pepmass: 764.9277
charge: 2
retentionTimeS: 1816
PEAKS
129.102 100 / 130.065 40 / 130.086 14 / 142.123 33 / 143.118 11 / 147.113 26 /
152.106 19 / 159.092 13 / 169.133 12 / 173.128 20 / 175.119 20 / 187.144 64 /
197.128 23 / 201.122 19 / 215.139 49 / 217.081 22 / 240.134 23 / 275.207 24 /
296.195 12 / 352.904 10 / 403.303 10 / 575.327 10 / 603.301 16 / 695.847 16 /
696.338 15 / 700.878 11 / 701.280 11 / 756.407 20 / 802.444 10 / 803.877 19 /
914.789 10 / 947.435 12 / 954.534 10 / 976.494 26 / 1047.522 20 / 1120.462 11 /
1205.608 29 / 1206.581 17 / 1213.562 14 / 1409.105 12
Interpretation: KEEQVIQVWNKK (prob. 0.90)
Theoretical neutral mass: 1527.8409 Da
Precursor mass error: -0.1 ppm
Share of listed intensity explained: 31%
Order taken from the database: E2-I6, Q7-V8, W9-N10
Peak labels:
| m/z | ion |
|---|---|
| 147.113 | y1 |
| 275.207 | y2 |
| 575.327 | y4 |
| 802.444 | y6 |
| 700.878 | y11(2+) |
| 954.534 | b8 |
| 129.102 | y1-H2O |
| 130.086 | y1-NH3 |
| 240.134 | b2-H2O |
| 756.407 | parent-NH3(2+) |
| 159.092 | Imm-W |

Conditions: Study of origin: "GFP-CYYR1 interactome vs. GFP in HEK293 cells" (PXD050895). The sample was sourced from Homo sapiens. Recorded for this sample: strain: HEK293; material: cell lysate; extract: GFP-Trap affinity pull-down. Protein cleavage by trypsin. Note that the data were acquired on Q Exactive HF-X with HCD fragmentation.